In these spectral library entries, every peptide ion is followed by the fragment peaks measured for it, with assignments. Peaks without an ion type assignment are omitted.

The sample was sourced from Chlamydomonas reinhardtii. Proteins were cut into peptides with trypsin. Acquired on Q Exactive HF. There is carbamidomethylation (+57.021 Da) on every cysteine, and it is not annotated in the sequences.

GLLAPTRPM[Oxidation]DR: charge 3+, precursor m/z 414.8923
	(143.118 18) <a2>
	(158.093 2) <y1-NH3>
	(171.113 8) <b2>
	(175.119 18) <y1>
	(284.197 6) <b3>
	(364.195 3) <y6-CH4SO++>
	(396.194 6) <y6++>
	(412.722 67) <y7-CH4SO++>
	(436.208 12) <y7-NH3++>
	(444.722 35) <y7++>
	(448.241 61) <y8-CH4SO++>
	(470.234 16) <y4-CH4SO>
	(480.239 30) <y8++>
	(504.783 100) <y9-CH4SO++>
	(534.234 8) <y4>
	(536.783 30) <y9++>
	(774.362 5) <y6-NH3>
Conf.: high

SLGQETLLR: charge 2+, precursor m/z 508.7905
	(158.093 2) <y1-NH3>
	(173.129 13) <a2>
	(175.119 8) <y1>
	(201.124 3) <b2>
	(288.203 2) <y2>
	(401.290 2) <y3>
	(502.336 8) <y4>
	(631.380 17) <y5>
	(759.434 9) <y6>
	(799.430 7) <y7-NH3>
	(816.458 100) <y7>
Conf.: high

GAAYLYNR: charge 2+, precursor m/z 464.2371
	(129.066 7) <b2>
	(136.076 35) <imm. Y>
	(158.093 5) <y1-NH3>
	(175.119 21) <y1>
	(200.104 7) <b3>
	(272.136 6) <y2-NH3>
	(289.163 4) <y2>
	(452.224 56) <y3>
	(548.283 38) <y4-NH3>
	(565.310 100) <y4>
	(728.371 87) <y5>
	(799.407 53) <y6>
Conf.: high

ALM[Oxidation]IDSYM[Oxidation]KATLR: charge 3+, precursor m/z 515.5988
	(136.076 5) <imm. Y>
	(157.134 18) <a2>
	(175.119 8) <y1>
	(185.129 8) <b2>
	(268.163 2) <b3-CH4SO>
	(288.203 4) <y2>
	(332.165 3) <b3>
	(368.211 3) <y6++>
	(376.151 3) <internal-M[Oxidation]ID>
	(389.250 14) <y3>
	(442.276 2) <y4-H2O>
	(460.287 39) <y4>
	(463.181 2) <internal-M[Oxidation]IDS>
	(493.259 14) <y8++>
	(518.774 25) <y9-CH4SO++>
	(541.773 2) <y9-H2O++>
	(550.771 16) <y9++>
	(588.381 39) <y5>
	(607.314 26) <y10++>
	(671.420 42) <y6-CH4SO>
	(735.413 17) <y6>
	(898.483 7) <y7>
	(921.509 61) <y8-CH4SO>
	(985.508 15) <y8>
	(1036.542 100) <y9-CH4SO>
	(1100.534 45) <y9>
Conf.: high

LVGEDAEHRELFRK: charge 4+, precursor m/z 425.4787
	(102.055 2) <imm. E>
	(110.072 2) <imm. H>
	(120.081 4) <imm. F>
	(129.102 4) <y1-H2O>
	(185.165 10) <a2>
	(213.160 2) <b2>
	(302.099 3) <internal-GED>
	(493.288 35) <y7++>
	(496.253 2) <y12+++>
	(529.281 31) <y13+++>
	(557.811 10) <y8++>
	(563.371 2) <y4>
	(584.817 7) <y9-NH3++>
	(593.329 45) <y9++>
	(650.841 100) <y10++>
	(706.358 3) <y11-H2O++>
	(715.362 5) <y11++>
	(735.365 8) <y12-NH3++>
	(743.875 76) <y12++>
Conf.: high